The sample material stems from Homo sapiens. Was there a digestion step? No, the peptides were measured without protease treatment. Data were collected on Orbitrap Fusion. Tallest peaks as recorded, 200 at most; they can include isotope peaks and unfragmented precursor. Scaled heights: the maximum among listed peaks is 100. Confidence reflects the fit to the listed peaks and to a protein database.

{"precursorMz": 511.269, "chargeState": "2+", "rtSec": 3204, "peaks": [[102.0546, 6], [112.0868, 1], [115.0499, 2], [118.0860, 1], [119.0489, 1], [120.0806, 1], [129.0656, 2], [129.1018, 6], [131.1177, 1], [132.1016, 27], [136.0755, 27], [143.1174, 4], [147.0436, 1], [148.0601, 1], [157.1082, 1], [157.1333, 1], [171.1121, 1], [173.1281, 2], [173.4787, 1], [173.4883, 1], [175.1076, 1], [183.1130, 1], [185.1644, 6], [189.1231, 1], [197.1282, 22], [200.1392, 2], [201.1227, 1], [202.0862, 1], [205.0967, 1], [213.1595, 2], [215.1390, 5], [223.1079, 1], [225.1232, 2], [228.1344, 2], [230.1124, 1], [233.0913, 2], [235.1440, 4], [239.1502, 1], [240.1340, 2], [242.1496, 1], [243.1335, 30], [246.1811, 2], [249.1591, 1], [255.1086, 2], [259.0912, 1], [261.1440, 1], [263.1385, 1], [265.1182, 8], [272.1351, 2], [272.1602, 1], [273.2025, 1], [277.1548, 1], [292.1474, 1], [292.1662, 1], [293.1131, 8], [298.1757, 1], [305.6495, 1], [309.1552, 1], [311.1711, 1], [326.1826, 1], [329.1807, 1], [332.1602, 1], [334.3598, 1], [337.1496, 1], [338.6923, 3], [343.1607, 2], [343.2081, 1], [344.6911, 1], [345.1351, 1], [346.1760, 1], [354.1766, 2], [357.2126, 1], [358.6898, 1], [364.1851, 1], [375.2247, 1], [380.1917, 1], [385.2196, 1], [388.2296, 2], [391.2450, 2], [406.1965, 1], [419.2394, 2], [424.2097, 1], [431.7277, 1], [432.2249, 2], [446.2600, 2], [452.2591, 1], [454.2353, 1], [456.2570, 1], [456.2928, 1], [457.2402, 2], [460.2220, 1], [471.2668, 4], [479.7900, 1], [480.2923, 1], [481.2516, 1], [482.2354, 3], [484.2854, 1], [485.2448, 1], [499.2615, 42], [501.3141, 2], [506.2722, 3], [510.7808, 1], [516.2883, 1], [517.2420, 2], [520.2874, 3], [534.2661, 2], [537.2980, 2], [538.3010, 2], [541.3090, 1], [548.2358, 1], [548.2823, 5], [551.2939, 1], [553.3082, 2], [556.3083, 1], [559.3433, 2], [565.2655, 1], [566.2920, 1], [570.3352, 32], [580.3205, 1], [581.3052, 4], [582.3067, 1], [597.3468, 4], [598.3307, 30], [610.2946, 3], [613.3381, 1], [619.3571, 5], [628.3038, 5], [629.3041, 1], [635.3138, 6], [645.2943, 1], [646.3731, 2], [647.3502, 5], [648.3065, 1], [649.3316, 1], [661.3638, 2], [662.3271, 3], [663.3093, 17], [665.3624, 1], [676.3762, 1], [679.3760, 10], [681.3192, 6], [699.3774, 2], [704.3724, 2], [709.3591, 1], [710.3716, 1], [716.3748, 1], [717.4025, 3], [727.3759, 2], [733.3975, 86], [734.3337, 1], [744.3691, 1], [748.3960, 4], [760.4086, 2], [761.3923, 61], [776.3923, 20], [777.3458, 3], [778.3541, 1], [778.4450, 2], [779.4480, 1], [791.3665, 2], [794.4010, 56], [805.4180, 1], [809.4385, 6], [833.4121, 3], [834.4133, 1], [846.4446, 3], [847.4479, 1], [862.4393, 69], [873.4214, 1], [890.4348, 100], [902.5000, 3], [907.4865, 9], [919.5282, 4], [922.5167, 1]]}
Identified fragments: 102.05 imm E, 112.09 imm R-NH3, 115.05 b2, 132.10 y1, 136.08 imm Y, 143.12 internal GI-CO, 171.11 internal GI, 200.14 a3, 228.13 b3, 235.14 internal VY-CO, 243.13 y2-H2O, 261.14 y2, 263.14 internal VY, 265.12 internal YE-CO, 272.14 internal DR, 293.11 internal YE, 343.16 b4, 385.22 internal IDR, 406.20 y3-H2O, 419.24 internal RVY, 424.21 y3, 471.27 a5, 481.25 b5-H2O, 482.24 b5-NH3, 484.29 internal IDRV, 499.26 b5, 534.27 internal DRVY, 548.28 internal RVYE, 570.34 a6, 580.32 b6-H2O, 581.31 b6-NH3, 582.31 b6-NH3 M+1, 598.33 b6, 661.36 y5-H2O, 679.38 y5, 733.40 a7, 744.37 b7-NH3, 761.39 b7, 776.39 y6-H2O, 794.40 y6, 862.44 a8, 890.43 b8, 907.49 y7
Possible sequences:
1. GGIDRVYEI [confident, 99%]
PTMs: none | Chemical formula: C45H72N12O15 | Share of listed intensity explained: 73% | Protein match: Lysine--tRNA ligase (KARS1, Q15046) | Measured neutral mass: 1020.523 Da | Residues whose order the peaks leave open: none
Apparently also in the isolation window: VLYSIAEKV, charge 2, m/z 511.30; its peaks: 118.09 y1, 213.16 b2, 246.18 y2, 375.22 y3, 446.26 y4, 559.34 y5, 646.37 y6, 809.44 y7, 922.52 y8